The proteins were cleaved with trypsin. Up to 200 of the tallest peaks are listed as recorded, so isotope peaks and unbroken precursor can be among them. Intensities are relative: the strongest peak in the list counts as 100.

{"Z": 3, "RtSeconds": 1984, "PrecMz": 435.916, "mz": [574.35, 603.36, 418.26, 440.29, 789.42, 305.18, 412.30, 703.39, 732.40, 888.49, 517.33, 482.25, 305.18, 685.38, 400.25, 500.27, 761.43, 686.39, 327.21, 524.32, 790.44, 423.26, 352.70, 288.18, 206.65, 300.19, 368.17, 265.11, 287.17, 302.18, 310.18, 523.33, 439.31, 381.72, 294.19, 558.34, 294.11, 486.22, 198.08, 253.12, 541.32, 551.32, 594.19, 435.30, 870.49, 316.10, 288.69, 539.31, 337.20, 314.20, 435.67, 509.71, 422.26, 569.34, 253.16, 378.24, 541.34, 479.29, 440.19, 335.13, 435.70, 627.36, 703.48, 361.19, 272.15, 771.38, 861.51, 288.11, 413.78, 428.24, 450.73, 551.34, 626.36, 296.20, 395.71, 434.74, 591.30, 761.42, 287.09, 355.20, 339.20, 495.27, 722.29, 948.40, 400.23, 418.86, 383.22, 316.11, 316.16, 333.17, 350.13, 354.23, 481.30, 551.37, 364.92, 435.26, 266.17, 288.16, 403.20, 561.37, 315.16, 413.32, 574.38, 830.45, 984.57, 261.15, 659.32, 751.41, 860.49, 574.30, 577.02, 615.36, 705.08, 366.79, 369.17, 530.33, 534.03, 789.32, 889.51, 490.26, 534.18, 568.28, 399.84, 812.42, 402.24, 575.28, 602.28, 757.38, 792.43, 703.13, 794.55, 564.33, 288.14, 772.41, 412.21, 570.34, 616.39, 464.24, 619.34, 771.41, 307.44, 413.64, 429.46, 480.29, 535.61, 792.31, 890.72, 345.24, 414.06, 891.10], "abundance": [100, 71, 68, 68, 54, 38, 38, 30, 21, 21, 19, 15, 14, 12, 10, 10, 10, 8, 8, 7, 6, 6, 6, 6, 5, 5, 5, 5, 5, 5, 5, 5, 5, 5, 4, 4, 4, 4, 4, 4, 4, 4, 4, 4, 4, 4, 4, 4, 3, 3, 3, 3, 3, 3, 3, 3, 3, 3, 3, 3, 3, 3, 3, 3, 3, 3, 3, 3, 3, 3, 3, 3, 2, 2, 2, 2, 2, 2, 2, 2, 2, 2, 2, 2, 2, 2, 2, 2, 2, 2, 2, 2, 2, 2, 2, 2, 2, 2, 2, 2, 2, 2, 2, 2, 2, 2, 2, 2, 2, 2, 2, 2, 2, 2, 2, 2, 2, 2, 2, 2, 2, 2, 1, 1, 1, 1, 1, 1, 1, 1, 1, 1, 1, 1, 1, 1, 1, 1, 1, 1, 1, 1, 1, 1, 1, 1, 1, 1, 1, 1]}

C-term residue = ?
It is lysine (K).

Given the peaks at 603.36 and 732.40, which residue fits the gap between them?
The gap is 129.04, which matches glutamate (E), residue mass 129.04.

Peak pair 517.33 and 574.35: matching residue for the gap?
Here the gap is 57.02, a match for glycine (G) with its residue mass of 57.02.

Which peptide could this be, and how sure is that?
* IRGLYEGVLTGK: 99%

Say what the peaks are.
m/z 253.16: b2-17
m/z 287.17: y3-18
m/z 296.20: internal VLT-18
m/z 302.18: b5(2+)
m/z 310.18: b3-17
m/z 314.20: internal VLT
m/z 327.21: b3
m/z 350.13: internal YEG
m/z 400.25: y4-18
m/z 423.26: b4-17
m/z 440.29: b4
m/z 517.33: y5
m/z 574.35: y6
m/z 603.36: b5
m/z 685.38: y7-18
m/z 686.39: y7-18 M+1
m/z 703.39: y7
m/z 732.40: b6
m/z 771.41: b7-18
m/z 789.42: b7
m/z 870.49: b8-18
m/z 888.49: b8

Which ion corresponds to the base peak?
The peak at m/z 574.35 is y6: the last 6 residues (GVLTGK), charge 1+.